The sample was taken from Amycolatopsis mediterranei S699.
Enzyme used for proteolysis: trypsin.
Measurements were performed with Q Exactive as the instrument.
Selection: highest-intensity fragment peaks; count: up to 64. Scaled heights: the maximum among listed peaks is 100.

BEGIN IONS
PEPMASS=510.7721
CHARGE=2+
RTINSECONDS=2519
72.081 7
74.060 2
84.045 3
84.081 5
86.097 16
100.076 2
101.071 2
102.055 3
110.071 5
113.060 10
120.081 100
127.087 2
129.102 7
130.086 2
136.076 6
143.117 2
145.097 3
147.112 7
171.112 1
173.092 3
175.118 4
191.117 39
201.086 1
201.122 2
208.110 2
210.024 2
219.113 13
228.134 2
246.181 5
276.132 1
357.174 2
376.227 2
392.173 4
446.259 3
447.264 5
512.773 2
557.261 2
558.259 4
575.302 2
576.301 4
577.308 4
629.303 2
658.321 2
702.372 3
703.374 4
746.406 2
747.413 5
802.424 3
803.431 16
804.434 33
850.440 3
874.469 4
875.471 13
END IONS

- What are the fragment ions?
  {"72.081": "imm(V)", "84.045": "imm(E-H2O)", "84.081": "imm(K-NH3)", "86.097": "imm(L/I)", "102.055": "imm(E)", "120.081": "imm(F)", "129.102": "y1-H2O", "130.086": "y1-NH3", "143.117": "internal-GL-CO", "147.112": "y1", "171.112": "internal-GL", "173.092": "internal-EA-CO", "191.117": "a2", "201.086": "internal-EA", "219.113": "b2", "228.134": "internal-GGL", "246.181": "y2", "276.132": "b3", "357.174": "internal-GGLE", "446.259": "y4", "575.302": "y5", "802.424": "y8"}

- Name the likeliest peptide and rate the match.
  FAGGLEAEVK (high)

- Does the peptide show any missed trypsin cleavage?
  None were missed.

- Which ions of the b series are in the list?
  b2 and b3.

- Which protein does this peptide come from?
  ThiS/MoaD family protein (RAM_39625, A0A9R0P4U8), residues 67 to 76.